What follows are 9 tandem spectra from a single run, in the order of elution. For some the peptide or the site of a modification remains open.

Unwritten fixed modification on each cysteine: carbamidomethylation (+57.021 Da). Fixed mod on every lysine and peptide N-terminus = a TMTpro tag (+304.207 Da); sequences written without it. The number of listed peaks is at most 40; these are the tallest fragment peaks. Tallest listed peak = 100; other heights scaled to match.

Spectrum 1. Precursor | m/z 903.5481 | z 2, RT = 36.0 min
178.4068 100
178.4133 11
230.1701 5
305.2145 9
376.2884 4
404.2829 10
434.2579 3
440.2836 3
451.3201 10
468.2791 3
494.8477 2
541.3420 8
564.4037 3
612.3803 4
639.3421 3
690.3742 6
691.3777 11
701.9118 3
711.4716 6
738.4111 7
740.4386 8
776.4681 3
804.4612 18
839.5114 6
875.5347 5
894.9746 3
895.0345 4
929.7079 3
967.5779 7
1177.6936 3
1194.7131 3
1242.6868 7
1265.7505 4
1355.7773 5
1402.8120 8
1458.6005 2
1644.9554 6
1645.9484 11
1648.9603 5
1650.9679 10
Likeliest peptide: VHAQVQQFLK (0.99)
Formula: C71[13C]14H138N18[15N]4O20
Precursor error: +0.4 ppm
Matched intensity: 31%
Protein: WASH complex subunit 5 (WASHC5, Q12768)
Species: Homo sapiens
Fragment annotation: {"404.2829": "b1", "451.3201": "y1", "305.2145": "intact tag", "740.4386": "b4", "541.3420": "b2", "1402.8120": "y9", "1242.6868": "b8", "839.5114": "b5", "711.4716": "y3", "1355.7773": "b9", "1265.7505": "y8", "376.2884": "a1", "612.3803": "b3", "895.0345": "parent-NH3^2", "701.9118": "y9^2", "564.4037": "y2", "1194.7131": "y7", "1177.6936": "y7-NH3"}

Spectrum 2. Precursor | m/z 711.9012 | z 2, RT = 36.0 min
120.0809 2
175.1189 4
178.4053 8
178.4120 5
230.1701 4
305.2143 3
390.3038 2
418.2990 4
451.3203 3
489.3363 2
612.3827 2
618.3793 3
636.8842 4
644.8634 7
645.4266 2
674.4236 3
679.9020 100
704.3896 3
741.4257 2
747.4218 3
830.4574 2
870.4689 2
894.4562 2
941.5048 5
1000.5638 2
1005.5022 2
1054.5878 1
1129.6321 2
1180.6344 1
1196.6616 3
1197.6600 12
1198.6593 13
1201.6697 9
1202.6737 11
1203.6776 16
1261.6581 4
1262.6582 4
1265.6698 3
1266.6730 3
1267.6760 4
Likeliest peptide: LAEEM[Oxidation]LGLAR (0.90)
Formula: C55[13C]7H108N14[15N]2O19S
Precursor error: +0.4 ppm
Matched intensity: 52%
Protein: Vesicle transport protein USE1 (USE1, Q9NZ43)
Species: Homo sapiens
Fragment annotation: {"679.9020": "parent-CH4SO^2", "941.5048": "y9-CH4SO", "175.1189": "y1", "418.2990": "b1", "305.2143": "intact tag", "747.4218": "b4", "618.3793": "b3", "1000.5638": "b7-CH4SO", "612.3827": "y6-CH4SO", "741.4257": "y7-CH4SO", "489.3363": "b2", "1005.5022": "y9", "830.4574": "b5-CH4SO", "870.4689": "y8-CH4SO", "390.3038": "a1", "894.4562": "b5"}

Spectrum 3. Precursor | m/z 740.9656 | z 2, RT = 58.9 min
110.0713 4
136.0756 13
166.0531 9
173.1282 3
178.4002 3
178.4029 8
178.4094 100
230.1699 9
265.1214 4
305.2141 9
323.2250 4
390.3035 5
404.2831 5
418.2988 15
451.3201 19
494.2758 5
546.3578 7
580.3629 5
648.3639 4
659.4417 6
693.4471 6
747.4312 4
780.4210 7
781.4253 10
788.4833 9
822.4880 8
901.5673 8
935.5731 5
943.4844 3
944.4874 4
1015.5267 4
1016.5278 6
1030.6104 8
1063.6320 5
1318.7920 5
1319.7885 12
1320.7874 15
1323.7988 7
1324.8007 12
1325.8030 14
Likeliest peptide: LQLELEK (0.95)
Formula: C55[13C]14H119N11[15N]4O19
Precursor error: +0.6 ppm
Matched intensity: 29%
Protein: Kinesin heavy chain isoform 5A (KIF5A, Q12840)
Species: Homo sapiens
Fragment annotation: {"451.3201": "y1", "418.2988": "b1", "305.2141": "intact tag", "788.4833": "b4", "822.4880": "y4", "1030.6104": "b6", "901.5673": "b5", "546.3578": "b2", "693.4471": "y3", "659.4417": "b3", "935.5731": "y5", "1063.6320": "y6", "580.3629": "y2", "390.3035": "a1"}

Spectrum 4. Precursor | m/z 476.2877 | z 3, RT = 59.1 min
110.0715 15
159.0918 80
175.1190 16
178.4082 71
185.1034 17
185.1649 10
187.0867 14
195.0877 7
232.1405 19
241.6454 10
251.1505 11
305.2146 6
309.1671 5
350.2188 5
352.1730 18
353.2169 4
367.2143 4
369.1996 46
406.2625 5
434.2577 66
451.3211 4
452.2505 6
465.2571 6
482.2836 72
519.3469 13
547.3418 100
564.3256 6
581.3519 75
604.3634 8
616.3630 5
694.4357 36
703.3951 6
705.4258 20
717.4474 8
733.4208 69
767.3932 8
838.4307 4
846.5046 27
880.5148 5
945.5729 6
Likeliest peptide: ELWLVIHGR (0.99)
Formula: C61[13C]7H108N16[15N]2O15
Precursor error: -0.3 ppm
Matched intensity: 83%
Protein: Cytochrome b5 type B (CYB5B, O43169)
Species: Homo sapiens
Fragment annotation: {"547.3418": "b2", "159.0918": "imm W", "581.3519": "y5", "482.2836": "y4", "733.4208": "b3", "434.2577": "b1", "369.1996": "y3", "694.4357": "y6", "846.5046": "b4", "705.4258": "a3", "232.1405": "y2", "352.1730": "y3-NH3", "185.1034": "y3^2", "175.1190": "y1", "110.0715": "imm H", "519.3469": "a2", "251.1505": "internal-IH", "241.6454": "y4^2", "195.0877": "internal-HG", "465.2571": "y4-NH3", "945.5729": "b5", "305.2146": "intact tag", "564.3256": "y5-NH3", "880.5148": "y7", "350.2188": "internal-VIH", "406.2625": "a1"}

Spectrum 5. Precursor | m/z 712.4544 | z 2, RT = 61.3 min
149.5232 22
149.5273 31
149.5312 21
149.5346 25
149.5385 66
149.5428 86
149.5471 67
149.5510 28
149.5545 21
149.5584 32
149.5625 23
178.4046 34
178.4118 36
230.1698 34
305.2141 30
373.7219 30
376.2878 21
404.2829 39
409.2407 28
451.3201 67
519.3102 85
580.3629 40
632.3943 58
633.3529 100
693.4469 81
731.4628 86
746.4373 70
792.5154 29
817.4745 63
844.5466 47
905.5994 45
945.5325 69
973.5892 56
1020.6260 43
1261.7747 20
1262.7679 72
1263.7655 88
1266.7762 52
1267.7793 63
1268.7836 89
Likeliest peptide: VDLVLEK (0.99)
Formula: C53[13C]14H116N10[15N]4O18
Precursor error: -0.0 ppm
Matched intensity: 36%
Protein: Ganglioside GM2 activator (GM2A, P17900)
Species: Homo sapiens
Fragment annotation: {"731.4628": "b4", "519.3102": "b2", "693.4469": "y3", "451.3201": "y1", "632.3943": "b3", "973.5892": "b6", "844.5466": "b5", "905.5994": "y5", "1020.6260": "y6", "580.3629": "y2", "404.2829": "b1", "305.2141": "intact tag", "792.5154": "y4", "376.2878": "a1"}

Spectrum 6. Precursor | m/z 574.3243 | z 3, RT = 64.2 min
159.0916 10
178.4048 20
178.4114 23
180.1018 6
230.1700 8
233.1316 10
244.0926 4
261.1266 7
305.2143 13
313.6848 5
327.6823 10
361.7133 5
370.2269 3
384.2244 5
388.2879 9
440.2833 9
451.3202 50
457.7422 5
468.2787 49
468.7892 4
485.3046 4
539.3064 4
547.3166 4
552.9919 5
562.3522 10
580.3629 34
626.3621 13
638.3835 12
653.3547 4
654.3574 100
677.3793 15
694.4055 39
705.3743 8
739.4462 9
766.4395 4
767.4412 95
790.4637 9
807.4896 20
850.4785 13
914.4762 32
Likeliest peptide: YWLM[Oxidation]LNEK (0.99)
Formula: C68[13C]14H127N13[15N]4O20S
Precursor error: -0.3 ppm
Matched intensity: 79%
Protein: Prostaglandin E synthase 2 (PTGES2, Q9H7Z7)
Species: Homo sapiens
Fragment annotation: {"654.3574": "b2", "767.4412": "b3", "451.3202": "y1", "468.2787": "b1", "694.4055": "y3", "580.3629": "y2", "914.4762": "b4", "807.4896": "y4", "677.3793": "y3-NH3", "850.4785": "b4-CH4SO", "626.3621": "a2", "305.2143": "intact tag", "562.3522": "y2-H2O", "233.1316": "internal-LM[Oxidation]-CO", "159.0916": "imm W", "790.4637": "y4-NH3", "739.4462": "a3", "440.2833": "a1", "261.1266": "internal-LM[Oxidation]", "552.9919": "parent-CH4SO^3", "244.0926": "internal-NE"}

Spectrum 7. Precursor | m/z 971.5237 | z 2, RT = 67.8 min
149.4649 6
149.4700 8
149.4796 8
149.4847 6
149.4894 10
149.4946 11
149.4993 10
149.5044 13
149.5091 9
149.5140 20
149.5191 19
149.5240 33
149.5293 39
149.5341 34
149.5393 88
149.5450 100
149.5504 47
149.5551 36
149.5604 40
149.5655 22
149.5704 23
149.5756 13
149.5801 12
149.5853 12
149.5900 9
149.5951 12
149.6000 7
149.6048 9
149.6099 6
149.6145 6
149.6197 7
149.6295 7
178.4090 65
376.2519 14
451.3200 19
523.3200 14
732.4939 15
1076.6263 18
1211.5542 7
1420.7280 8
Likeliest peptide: AFPCWDEPAIK (0.90)
Formula: C78[13C]14H138N16[15N]4O23S
Precursor error: +0.7 ppm
Matched intensity: 7%
Protein: Puromycin-sensitive aminopeptidase (NPEPPS, P55786)
Species: Homo sapiens
Fragment annotation: {"451.3200": "y1", "732.4939": "y4", "523.3200": "b2", "376.2519": "b1"}

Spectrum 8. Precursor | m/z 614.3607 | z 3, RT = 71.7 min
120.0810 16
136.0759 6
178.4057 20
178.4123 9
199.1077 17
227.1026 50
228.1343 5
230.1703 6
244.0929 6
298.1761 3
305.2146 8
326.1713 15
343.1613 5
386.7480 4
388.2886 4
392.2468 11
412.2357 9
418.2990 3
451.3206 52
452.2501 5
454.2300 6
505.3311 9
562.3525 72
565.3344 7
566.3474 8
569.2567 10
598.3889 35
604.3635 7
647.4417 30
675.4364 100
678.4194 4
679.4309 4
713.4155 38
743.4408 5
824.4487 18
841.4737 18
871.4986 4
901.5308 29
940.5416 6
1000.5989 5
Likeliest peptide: SIGIPEVQDFK (0.99)
Formula: C72[13C]14H139N15[15N]4O24
Precursor error: +0.6 ppm
Matched intensity: 85%
Protein: Microtubule-actin cross-linking factor 1, isoforms 6/7 (MACF1, O94854)
Species: Homo sapiens
Fragment annotation: {"675.4364": "b4", "562.3525": "b3", "451.3206": "y1", "227.1026": "internal-PE", "713.4155": "y3", "598.3889": "y2", "647.4417": "a4", "901.5308": "b6", "824.4487": "y4-NH3", "841.4737": "y4", "199.1077": "internal-PE-CO", "120.0810": "imm F", "326.1713": "internal-PEV", "392.2468": "b1", "569.2567": "internal-PEVQD", "505.3311": "b2", "412.2357": "y4-H2O^2", "305.2146": "intact tag", "940.5416": "y5", "454.2300": "internal-PEVQ", "244.0929": "internal-QD", "1000.5989": "b7", "343.1613": "internal-VQD", "228.1343": "internal-VQ"}

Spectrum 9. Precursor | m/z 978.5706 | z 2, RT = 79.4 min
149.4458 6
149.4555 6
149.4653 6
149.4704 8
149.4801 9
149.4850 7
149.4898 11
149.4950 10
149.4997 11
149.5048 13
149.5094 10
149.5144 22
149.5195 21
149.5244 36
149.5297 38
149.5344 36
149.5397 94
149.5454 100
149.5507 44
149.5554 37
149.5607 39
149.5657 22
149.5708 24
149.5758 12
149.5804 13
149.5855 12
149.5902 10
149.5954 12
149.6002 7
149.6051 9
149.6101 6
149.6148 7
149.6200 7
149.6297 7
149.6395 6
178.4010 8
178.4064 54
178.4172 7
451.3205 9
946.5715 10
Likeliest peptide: IDM[Oxidation]LQAEVTALK (0.60) or none of these (0.40)
Fragment annotation: {"946.5715": "y6-H2O", "451.3205": "y1"}

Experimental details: Sample species: Homo sapiens. Sample conditions: strain: HCT116; material: cell lysate; extract: soluble fraction after 48-58 °C heat gradient; multiplexed treatments: water control, O-acetyl-ADP-ribose, ADP-ribose, nicotinamide, NAD, AMP (1 mM each). Enzyme: trypsin. MS instrument: Orbitrap Fusion Lumos | fragmentation: HCD.